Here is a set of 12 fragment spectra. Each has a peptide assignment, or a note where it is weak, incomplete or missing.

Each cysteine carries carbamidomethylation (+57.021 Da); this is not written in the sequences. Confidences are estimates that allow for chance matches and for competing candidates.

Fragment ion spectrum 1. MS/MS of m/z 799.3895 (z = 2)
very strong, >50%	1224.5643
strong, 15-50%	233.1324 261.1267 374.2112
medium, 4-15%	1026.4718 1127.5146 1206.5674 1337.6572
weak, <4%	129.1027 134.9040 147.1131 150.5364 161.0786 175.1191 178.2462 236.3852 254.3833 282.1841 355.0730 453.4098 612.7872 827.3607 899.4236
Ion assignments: 175.1191 y1, 233.1324 a2, 261.1267 b2, 374.2112 b3, 612.7872 y12++, 1026.4718 y10, 1127.5146 y11, 1206.5674 y12-H2O, 1224.5643 y12, 1337.6572 y13
Best match: M(+15.99)ILPTGAASFSEAMR
Match confidence: 0.90
Other possibilities: none close
Chemical formula: C68H112N18O22S2 | Monoisotopic mass: 1596.7640 Da | Share of listed intensity explained: 87% | Cleavages seen: 5 of 14 | Cleavage: one end was not made by the enzyme

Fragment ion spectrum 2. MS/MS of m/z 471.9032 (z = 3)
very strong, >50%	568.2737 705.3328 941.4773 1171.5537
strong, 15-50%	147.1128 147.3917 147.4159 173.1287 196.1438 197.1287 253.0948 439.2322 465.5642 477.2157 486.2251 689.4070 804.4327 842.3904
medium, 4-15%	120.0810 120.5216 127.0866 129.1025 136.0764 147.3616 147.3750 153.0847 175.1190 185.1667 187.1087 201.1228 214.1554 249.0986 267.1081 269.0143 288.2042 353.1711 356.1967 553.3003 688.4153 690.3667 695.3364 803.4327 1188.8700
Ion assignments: 136.0764 immonium Y, 173.1287 int(IS-CO), 175.1190 y1, 201.1228 int(IS), 214.1554 a2, 249.0986 int(EH-H2O), 267.1081 int(EH), 353.1711 y5++, 439.2322 y3, 465.5642 parent-H2O+++, 477.2157 y7-H2O++, 486.2251 y7++, 553.3003 b5-H2O, 568.2737 y4, 690.3667 b6-H2O, 705.3328 y5, 842.3904 y6, 1171.5537 y9
Best match: QISLEHHEYTR as its M+1 isotope
Match confidence: 0.99
Other possibilities: none close
Chemical formula: C61H93N19O20 | Monoisotopic mass: 1411.6844 Da | Share of listed intensity explained: 55% | Cleavages seen: 7 of 10

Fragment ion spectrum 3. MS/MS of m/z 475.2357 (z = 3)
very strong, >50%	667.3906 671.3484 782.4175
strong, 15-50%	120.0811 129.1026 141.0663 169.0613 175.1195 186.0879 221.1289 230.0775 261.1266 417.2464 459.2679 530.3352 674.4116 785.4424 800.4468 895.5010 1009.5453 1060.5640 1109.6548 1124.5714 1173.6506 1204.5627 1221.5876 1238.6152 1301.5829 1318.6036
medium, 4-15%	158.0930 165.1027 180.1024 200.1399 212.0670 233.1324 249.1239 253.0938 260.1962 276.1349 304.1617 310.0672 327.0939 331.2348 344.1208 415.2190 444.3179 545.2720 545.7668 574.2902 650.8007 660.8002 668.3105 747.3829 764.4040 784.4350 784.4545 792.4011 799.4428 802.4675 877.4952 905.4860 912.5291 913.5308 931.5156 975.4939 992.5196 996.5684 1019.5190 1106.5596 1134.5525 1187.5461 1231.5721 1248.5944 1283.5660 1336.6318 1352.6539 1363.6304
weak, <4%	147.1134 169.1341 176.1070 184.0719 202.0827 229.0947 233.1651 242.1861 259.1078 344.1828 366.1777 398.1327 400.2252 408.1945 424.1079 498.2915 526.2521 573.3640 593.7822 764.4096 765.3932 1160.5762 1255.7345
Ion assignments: 158.0930 a2, 169.0613 b2-NH3, 175.1195 y1, 186.0879 b2, 304.1617 y2, 344.1208 int(NNN(+0.98)), 366.1777 int(IDH), 398.1327 b4-NH3, 417.2464 y3, 530.3352 y4, 667.3906 y5, 764.4040 y6-H2O, 765.3932 y6-NH3, 782.4175 y6, 877.4952 y7-H2O, 895.5010 y7, 992.5196 y8-NH3, 1009.5453 y8, 1106.5596 y9-H2O, 1124.5714 y9, 1221.5876 y10-NH3, 1231.5721 b11-H2O, 1238.6152 y10, 1352.6539 y11
Best match: ANNN(+0.98)NIDHLLER
Match confidence: 0.55
Other possibilities: ANN(+0.98)NNIDHLLER (prob. 0.45)
Localization is not certain.

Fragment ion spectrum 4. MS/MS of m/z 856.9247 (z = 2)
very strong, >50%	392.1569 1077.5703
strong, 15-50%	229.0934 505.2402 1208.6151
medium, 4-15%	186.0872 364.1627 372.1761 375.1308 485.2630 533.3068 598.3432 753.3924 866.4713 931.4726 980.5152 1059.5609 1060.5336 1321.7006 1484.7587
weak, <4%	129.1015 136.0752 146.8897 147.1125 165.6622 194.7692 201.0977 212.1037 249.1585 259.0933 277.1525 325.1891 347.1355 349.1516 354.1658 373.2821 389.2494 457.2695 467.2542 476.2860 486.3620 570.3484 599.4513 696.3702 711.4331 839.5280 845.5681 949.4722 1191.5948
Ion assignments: 129.1015 y1-H2O, 136.0752 immonium Y, 147.1125 y1, 201.0977 a2, 212.1037 int(PN), 229.0934 b2, 249.1585 int(YL-CO), 277.1525 int(YL), 325.1891 int(PNI), 364.1627 a3, 375.1308 b3-NH3, 389.2494 y3, 392.1569 b3, 476.2860 y4, 505.2402 b4, 533.3068 y5, 696.3702 y6, 753.3924 y7, 866.4713 y8, 980.5152 y9, 1059.5609 y10-H2O, 1060.5336 y10-NH3, 1077.5703 y10, 1191.5948 y11-NH3, 1208.6151 y11, 1321.7006 y12, 1484.7587 y13
Best match: (+43.01)-GQYLMPNIGYGSNKK
Match confidence: 0.90
Other possibilities: none close
Chemical formula: C75H117N21O23S | Monoisotopic mass: 1711.8352 Da | Share of listed intensity explained: 83% | Cleavages seen: 12 of 14

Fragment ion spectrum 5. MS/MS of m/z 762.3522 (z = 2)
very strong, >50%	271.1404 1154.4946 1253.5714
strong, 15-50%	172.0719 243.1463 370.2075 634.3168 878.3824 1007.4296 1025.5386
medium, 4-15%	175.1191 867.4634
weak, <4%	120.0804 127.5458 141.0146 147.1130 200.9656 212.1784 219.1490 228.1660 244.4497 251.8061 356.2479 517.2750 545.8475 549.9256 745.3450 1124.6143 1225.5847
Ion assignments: 120.0804 immonium F, 172.0719 b2, 175.1191 y1, 243.1463 a3, 271.1404 b3, 370.2075 b4, 517.2750 b5, 634.3168 y6, 745.3450 y7-H2O, 878.3824 y8, 1007.4296 y9, 1154.4946 y10, 1253.5714 y11
Best match: (+43.01)-GAVVFEDEPSSTSR
Match confidence: 0.85
Other possibilities: none close
Chemical formula: C63H98N18O26 | Monoisotopic mass: 1522.6900 Da | Share of listed intensity explained: 86% | Cleavages seen: 7 of 13

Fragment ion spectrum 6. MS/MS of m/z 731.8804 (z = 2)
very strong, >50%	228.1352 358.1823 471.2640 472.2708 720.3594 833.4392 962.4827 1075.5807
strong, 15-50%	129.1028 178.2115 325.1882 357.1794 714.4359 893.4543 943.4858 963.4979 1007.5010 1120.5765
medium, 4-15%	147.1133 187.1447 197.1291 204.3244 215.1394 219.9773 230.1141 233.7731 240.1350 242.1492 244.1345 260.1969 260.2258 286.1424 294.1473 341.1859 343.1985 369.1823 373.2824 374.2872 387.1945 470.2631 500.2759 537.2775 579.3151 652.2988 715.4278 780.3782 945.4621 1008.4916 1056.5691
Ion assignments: 129.1028 y1-H2O, 147.1133 y1, 187.1447 a2, 197.1291 b2-H2O, 215.1394 b2, 294.1473 y2, 325.1882 b3-H2O, 343.1985 b3, 537.2775 y5, 652.2988 y6, 893.4543 y8, 943.4858 y9-CH4SO, 1007.5010 y9, 1056.5691 y10-CH4SO, 1120.5765 y10
Best match: ITQLNLQN(+0.98)GSVM(+15.99)K
Match confidence: 0.98
Other possibilities: none close
Chemical formula: C61H107N17O22S | Monoisotopic mass: 1461.7497 Da | Share of listed intensity explained: 21% | Cleavages seen: 8 of 12

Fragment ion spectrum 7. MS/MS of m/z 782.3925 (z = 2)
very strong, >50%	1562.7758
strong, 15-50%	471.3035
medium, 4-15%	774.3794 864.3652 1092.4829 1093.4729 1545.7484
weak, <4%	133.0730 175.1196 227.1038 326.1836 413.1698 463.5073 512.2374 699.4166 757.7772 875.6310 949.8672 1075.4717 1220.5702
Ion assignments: 175.1196 y1, 326.1836 y3-NH3, 471.3035 y4, 699.4166 y6, 864.3652 b7, 1075.4717 b9-NH3, 1092.4829 b9, 1220.5702 b10, 1562.7758 parent
Best match: RANEFMDLDKPAR as its M+1 isotope
Match confidence: 0.90
Other possibilities: none close
Chemical formula: C66H107N21O21S | Monoisotopic mass: 1561.7671 Da | Share of listed intensity explained: 83% | Cleavages seen: 4 of 12

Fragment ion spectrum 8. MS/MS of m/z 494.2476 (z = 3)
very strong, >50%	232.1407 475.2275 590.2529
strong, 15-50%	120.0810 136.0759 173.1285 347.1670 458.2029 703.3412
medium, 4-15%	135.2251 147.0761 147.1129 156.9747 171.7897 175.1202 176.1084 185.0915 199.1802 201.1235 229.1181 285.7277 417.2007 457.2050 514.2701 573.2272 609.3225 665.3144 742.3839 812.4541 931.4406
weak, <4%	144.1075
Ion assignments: 120.0810 immonium F, 173.1285 int(TV-CO), 175.1202 y1, 201.1235 int(TV), 229.1181 int(DL), 232.1407 y2, 347.1670 y3, 417.2007 int(TTVD), 458.2029 y4-NH3, 475.2275 y4, 573.2272 y5-NH3, 590.2529 y5, 665.3144 b6, 703.3412 y6, 931.4406 y8
Best match: FTTTVDLLDQN(+0.98)GR
Match confidence: 0.99
Other possibilities: none close
Chemical formula: C63H101N17O24 | Monoisotopic mass: 1479.7205 Da | Share of listed intensity explained: 79% | Cleavages seen: 8 of 12

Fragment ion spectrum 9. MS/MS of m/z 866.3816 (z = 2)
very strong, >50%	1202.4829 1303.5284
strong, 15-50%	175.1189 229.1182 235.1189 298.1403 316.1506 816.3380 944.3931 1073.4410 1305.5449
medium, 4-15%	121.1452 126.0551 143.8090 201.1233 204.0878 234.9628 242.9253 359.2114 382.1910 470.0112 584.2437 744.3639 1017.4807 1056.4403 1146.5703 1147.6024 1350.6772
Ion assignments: 175.1189 y1, 201.1233 a2, 229.1182 b2, 298.1403 b3-H2O, 316.1506 b3, 584.2437 y4, 816.3380 y6, 944.3931 y7, 1017.4807 b9, 1073.4410 y8, 1202.4829 y9, 1303.5284 y10
Best match: LDSLTEEQTMMYDR
Match confidence: 0.99
Other possibilities: none close
Chemical formula: C71H114N18O28S2 | Monoisotopic mass: 1730.7491 Da | Share of listed intensity explained: 72% | Cleavages seen: 10 of 13 | Cleavage: one end was not made by the enzyme

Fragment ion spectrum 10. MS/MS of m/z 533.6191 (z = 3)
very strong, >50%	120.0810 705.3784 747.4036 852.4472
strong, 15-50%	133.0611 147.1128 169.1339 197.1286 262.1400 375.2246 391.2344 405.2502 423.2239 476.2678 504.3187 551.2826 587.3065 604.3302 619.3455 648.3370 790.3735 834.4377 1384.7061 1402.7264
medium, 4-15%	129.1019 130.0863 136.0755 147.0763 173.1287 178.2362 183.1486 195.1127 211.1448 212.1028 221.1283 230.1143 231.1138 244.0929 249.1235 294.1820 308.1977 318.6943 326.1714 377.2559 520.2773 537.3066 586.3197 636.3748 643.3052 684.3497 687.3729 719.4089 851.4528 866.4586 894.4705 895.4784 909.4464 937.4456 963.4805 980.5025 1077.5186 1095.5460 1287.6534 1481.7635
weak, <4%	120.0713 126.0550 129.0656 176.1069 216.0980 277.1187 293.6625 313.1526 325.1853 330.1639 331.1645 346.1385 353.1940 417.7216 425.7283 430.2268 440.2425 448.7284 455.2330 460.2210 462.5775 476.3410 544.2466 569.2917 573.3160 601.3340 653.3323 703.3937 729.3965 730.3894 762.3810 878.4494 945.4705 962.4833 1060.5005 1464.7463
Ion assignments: 120.0810 immonium F, 129.1019 y1-H2O, 130.0863 y1-NH3, 147.1128 y1, 169.1339 a2, 183.1486 int(PI-CO), 195.1127 int(PP), 197.1286 b2, 211.1448 int(PI), 212.1028 int(TQ-H2O), 216.0980 int(N(+0.98)Q-CO), 221.1283 int(FT-CO), 230.1143 int(TQ), 231.1138 int(FT-H2O), 244.0929 int(N(+0.98)Q), 249.1235 int(FT), 262.1400 y2, 293.6625 y5-H2O++, 294.1820 b3, 308.1977 int(PPI), 313.1526 int(TQT-H2O), 326.1714 int(PIN(+0.98)), 330.1639 int(TLD), 331.1645 int(TQT), 353.1940 y6++, 375.2246 y3, 391.2344 b4, 405.2502 int(PPPI), 417.7216 y7-H2O++, 423.2239 int(PPIN(+0.98)), 476.2678 y4, 504.3187 b5, 520.2773 int(PPPIN(+0.98)), 551.2826 int(PPIN(+0.98)Q), 586.3197 y5-H2O, 587.3065 y5-NH3, 601.3340 b6-H2O, 604.3302 y5, 619.3455 b6, 648.3370 int(PPPIN(+0.98)Q), 653.3323 y11++, 687.3729 y6-H2O, 705.3784 y6, 719.4089 a7, 729.3965 b7-H2O, 747.4036 b7, 834.4377 y7-H2O, 852.4472 y7, 894.4705 b8, 895.4784 b8 isotope, 963.4805 y8-NH3, 980.5025 y8, 1077.5186 y9-H2O, 1287.6534 y11-H2O, 1384.7061 y12-H2O, 1402.7264 y12, 1481.7635 y13-H2O
Best match: VPPPIN(+0.98)QFTQTLDK
Match confidence: 0.95
Other possibilities: none close
Chemical formula: C73H115N17O23 | Monoisotopic mass: 1597.8352 Da | Share of listed intensity explained: 83% | Cleavages seen: 12 of 13

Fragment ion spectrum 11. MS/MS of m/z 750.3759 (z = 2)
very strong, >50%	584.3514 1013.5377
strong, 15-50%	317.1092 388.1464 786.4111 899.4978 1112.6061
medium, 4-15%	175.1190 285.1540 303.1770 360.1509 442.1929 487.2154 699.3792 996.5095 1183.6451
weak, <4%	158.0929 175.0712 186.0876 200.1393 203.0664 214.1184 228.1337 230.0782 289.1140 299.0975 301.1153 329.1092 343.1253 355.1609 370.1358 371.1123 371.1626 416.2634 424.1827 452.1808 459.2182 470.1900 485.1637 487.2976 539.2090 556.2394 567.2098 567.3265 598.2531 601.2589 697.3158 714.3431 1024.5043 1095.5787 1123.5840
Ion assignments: 158.0929 y1-NH3, 175.0712 a2, 175.1190 y1, 186.0876 int(NA), 200.1393 int(NL-CO), 203.0664 b2, 214.1184 int(VN), 228.1337 int(NL), 230.0782 int(DN), 285.1540 int(NAV), 289.1140 a3, 299.0975 b3-H2O, 301.1153 int(DNA), 303.1770 y2, 317.1092 b3, 360.1509 a4, 370.1358 b4-H2O, 388.1464 b4, 416.2634 y3, 459.2182 a5, 470.1900 b5-NH3, 487.2154 b5, 487.2976 y4, 567.3265 y5-NH3, 584.3514 y5, 601.2589 b6, 697.3158 b7-NH3, 699.3792 y6, 714.3431 b7, 786.4111 y7, 899.4978 y8, 996.5095 y9-NH3, 1013.5377 y9, 1095.5787 y10-NH3, 1112.6061 y10, 1183.6451 y11
Best match: SDNAVNLSDPAIQR
Match confidence: 0.99
Other possibilities: none close
Chemical formula: C61H102N20O24 | Monoisotopic mass: 1498.7376 Da | Share of listed intensity explained: 92% | Cleavages seen: 12 of 13 | Cleavage: one end was not made by the enzyme

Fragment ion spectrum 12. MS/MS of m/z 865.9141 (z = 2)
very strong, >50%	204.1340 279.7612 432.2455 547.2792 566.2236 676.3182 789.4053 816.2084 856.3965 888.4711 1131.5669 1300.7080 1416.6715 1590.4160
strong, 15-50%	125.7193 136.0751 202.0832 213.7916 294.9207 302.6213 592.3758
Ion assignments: 202.0832 b2, 204.1340 y2, 432.2455 y4, 547.2792 y5, 676.3182 y6, 789.4053 y7, 888.4711 y8
Best match: SNNDGLNQVIEDLN(+0.98)GK
Match confidence: 0.90
Other possibilities: none close
Chemical formula: C70H115N21O30 | Monoisotopic mass: 1729.8119 Da | Share of listed intensity explained: 43% | Cleavages seen: 7 of 15

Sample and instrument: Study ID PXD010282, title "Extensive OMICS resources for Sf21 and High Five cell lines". Organisms in this study: Spodoptera frugiperda and Trichoplusia ni. The proteins underwent trypsin digestion. Processing: isotope clusters collapsed and converted to charge 1; other peaks left as measured.